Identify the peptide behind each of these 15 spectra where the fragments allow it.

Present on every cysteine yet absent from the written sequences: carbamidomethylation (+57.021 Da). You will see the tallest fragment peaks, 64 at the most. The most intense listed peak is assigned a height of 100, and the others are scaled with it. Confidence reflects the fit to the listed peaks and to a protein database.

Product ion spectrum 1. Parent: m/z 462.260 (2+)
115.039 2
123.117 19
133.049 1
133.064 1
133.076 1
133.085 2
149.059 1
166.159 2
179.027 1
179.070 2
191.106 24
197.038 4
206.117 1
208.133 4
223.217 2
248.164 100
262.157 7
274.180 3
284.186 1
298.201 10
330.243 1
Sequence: none found
Observed mass: 922.505 Da

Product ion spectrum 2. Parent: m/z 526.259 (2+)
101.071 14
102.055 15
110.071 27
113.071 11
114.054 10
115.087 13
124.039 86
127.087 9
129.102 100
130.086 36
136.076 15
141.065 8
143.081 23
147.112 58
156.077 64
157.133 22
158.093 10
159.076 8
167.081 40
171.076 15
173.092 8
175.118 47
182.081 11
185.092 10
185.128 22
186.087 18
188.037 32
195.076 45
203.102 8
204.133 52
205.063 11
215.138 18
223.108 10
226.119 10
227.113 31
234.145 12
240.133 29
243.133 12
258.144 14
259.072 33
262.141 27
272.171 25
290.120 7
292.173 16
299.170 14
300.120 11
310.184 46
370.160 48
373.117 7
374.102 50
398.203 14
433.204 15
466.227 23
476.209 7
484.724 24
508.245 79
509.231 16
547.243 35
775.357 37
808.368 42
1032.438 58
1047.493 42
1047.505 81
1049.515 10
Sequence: no reliable match
Observed mass: 1050.503 Da

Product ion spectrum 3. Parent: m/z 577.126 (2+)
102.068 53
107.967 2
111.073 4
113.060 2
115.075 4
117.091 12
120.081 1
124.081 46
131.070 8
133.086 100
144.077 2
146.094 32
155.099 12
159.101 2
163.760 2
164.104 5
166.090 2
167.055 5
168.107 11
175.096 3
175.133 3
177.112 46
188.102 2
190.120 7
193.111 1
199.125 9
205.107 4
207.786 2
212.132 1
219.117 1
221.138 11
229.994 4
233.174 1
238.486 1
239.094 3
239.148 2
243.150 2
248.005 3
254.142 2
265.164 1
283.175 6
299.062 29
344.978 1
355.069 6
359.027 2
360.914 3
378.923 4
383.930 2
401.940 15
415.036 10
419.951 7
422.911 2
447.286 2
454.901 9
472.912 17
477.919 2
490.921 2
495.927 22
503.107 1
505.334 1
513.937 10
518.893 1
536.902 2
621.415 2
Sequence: no peptide assigned
Observed mass: 1152.237 Da

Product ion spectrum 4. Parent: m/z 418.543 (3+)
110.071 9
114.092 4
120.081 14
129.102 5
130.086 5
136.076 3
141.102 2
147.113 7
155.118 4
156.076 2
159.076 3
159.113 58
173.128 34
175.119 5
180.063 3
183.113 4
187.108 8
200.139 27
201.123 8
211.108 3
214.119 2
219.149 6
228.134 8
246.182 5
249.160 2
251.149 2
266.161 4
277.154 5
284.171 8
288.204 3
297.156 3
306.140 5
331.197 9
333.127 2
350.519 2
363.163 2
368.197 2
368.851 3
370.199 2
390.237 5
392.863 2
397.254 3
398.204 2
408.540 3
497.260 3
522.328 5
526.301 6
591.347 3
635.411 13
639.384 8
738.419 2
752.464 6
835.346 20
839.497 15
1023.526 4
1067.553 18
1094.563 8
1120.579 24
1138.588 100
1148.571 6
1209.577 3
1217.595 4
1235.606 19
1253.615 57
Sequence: not identified
Observed mass: 1252.607 Da

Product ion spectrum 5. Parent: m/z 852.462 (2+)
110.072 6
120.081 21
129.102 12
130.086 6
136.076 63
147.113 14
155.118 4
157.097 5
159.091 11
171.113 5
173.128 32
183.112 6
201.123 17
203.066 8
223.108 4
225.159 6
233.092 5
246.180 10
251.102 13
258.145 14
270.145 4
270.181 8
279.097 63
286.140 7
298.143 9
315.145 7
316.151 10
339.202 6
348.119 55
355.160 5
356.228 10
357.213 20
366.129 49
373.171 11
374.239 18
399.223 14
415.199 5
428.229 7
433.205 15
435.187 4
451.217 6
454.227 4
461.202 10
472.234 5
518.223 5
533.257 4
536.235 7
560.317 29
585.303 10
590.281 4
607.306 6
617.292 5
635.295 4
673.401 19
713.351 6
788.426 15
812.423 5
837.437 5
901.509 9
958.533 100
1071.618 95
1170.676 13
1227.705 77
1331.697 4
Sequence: no reliable match
Observed mass: 1702.909 Da

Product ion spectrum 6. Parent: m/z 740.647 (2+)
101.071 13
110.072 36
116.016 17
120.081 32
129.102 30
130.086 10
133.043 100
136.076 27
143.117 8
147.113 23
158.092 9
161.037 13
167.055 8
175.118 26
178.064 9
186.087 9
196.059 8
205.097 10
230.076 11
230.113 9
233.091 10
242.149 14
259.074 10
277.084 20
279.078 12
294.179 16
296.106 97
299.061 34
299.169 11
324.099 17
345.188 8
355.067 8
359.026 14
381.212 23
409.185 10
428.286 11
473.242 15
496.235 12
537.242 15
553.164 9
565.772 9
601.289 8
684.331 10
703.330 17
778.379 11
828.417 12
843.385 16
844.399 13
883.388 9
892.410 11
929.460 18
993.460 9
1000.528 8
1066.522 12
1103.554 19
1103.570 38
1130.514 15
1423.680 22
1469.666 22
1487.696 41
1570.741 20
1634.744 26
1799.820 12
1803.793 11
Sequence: no confident match
Observed mass: 1479.279 Da

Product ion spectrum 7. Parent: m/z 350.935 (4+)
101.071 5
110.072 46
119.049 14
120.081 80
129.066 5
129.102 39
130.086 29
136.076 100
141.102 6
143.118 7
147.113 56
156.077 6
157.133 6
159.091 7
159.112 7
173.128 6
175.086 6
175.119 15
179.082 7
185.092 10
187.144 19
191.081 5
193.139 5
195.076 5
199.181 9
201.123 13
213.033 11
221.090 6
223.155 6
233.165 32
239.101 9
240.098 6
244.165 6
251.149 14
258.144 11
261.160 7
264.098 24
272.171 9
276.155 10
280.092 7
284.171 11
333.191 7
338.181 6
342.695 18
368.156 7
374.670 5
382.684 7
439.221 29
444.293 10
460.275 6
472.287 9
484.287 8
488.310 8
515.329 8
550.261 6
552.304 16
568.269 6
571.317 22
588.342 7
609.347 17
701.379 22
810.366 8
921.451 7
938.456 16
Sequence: none found
Observed mass: 1399.711 Da

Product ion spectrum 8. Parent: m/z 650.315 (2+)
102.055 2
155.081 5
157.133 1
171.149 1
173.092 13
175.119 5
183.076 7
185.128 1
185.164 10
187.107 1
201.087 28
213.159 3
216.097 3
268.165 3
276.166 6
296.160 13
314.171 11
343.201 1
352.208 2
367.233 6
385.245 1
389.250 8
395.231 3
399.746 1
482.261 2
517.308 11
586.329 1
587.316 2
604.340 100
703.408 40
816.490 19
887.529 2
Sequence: unassigned
Observed mass: 1298.615 Da

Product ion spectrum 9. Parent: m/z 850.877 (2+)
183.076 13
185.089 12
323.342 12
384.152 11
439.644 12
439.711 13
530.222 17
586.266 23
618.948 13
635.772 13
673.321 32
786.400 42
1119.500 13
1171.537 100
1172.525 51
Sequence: unidentified
Observed mass: 1699.739 Da

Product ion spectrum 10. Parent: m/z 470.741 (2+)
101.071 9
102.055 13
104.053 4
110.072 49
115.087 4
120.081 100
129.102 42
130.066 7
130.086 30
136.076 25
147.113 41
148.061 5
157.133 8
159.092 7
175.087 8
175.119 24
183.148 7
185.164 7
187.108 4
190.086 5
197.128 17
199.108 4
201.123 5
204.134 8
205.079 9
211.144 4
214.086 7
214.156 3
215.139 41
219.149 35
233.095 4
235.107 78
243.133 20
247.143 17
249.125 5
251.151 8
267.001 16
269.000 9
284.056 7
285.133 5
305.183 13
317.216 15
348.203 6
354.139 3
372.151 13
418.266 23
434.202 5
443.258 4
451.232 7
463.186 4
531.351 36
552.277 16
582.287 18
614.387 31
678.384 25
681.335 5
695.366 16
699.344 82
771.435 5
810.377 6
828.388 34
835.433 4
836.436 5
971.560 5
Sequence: DFM[Oxidation]LTGLK
How sure: 0.70
Observed mass: 939.467 Da
Ion assignments:
- immonium F, 120.081
- a2, 235.107
- y1-H2O, 129.102
- y1, 147.113
- y5, 531.351
- y6-CH4SO, 614.387
- y1-NH3, 130.086
- y6, 678.384
- y4, 418.266
- y3, 317.216
- y4-NH3++, 201.123
- immonium M, 104.053

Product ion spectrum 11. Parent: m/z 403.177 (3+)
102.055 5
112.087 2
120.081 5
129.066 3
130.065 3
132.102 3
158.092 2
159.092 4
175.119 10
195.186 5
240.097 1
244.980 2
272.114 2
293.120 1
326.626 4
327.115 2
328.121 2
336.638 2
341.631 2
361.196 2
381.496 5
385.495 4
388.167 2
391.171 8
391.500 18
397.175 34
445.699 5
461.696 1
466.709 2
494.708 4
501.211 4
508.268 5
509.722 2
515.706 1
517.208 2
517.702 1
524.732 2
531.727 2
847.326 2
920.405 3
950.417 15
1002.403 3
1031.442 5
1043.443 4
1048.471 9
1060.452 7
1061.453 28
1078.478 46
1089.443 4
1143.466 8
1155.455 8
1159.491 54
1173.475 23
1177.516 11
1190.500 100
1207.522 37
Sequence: none found
Observed mass: 1206.509 Da

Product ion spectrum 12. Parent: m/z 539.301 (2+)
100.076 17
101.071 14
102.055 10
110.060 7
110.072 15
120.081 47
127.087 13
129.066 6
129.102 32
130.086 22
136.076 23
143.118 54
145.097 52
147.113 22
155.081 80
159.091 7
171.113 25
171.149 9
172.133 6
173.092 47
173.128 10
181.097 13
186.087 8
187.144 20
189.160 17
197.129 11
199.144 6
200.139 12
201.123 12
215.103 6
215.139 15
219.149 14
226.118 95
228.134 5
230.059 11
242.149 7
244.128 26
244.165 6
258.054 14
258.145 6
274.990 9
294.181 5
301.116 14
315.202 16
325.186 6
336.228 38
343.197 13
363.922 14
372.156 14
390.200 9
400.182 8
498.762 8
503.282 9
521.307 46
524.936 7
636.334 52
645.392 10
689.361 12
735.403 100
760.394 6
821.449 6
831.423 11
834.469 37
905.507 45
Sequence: not identified
Observed mass: 1076.587 Da

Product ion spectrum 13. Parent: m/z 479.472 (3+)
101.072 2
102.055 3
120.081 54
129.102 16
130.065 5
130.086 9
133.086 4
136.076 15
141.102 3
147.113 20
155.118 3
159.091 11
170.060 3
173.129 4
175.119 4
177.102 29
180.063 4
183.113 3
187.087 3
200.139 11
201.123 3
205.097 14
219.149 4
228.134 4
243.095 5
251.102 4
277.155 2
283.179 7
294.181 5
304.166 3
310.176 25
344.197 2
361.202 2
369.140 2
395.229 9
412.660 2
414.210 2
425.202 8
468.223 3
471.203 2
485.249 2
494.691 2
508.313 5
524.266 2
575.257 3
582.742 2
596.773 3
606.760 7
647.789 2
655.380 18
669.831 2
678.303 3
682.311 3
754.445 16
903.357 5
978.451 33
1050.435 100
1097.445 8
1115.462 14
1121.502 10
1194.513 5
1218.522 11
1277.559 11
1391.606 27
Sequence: unknown
Observed mass: 1435.394 Da

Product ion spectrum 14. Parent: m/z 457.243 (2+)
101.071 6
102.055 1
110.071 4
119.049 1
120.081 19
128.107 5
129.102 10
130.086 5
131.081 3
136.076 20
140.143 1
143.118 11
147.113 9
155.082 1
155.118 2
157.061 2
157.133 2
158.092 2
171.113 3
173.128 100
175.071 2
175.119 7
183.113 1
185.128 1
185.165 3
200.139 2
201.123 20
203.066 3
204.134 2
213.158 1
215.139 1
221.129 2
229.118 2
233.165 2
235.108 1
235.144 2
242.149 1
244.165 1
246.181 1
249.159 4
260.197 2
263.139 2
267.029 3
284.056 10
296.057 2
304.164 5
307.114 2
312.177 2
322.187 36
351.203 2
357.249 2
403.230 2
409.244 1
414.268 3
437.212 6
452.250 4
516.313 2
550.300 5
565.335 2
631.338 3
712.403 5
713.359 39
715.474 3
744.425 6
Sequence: TVYLDFR
How sure: 0.55
Competing matches: SLYIDFR, 0.25
The fragments do not clearly separate these candidates.
Observed mass: 912.471 Da
Ion assignments, assuming the first:
- a2, 173.128
- y5, 713.359
- y2, 322.187
- immonium Y, 136.076
- b2, 201.123
- immonium F, 120.081
- y1, 175.119
- y3, 437.212
- y4, 550.300
- int(VY), 263.139
- y1-NH3, 158.092
- int(VY-CO), 235.144
- int(LD), 229.118
- b2-H2O, 183.113

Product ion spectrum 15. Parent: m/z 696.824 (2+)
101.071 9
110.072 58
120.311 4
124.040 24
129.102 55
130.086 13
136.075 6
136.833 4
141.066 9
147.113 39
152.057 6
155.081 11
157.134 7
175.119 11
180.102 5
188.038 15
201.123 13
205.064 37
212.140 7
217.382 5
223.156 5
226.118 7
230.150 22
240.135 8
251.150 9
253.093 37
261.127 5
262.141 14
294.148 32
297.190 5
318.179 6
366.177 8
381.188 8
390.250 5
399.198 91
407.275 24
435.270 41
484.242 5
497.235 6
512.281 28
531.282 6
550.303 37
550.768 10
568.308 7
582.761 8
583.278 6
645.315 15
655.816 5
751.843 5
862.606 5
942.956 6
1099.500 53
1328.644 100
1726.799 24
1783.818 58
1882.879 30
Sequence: not identified
Observed mass: 1391.633 Da

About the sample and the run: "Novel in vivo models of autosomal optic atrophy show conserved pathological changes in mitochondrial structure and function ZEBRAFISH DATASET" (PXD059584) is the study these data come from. Sample origin: Danio rerio. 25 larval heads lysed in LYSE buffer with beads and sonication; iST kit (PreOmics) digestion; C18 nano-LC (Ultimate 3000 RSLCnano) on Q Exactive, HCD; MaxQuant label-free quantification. Proteins were subjected to digestion with trypsin. Which instrument? Q Exactive. Charge deconvolution was applied to those fragments whose charge was readable.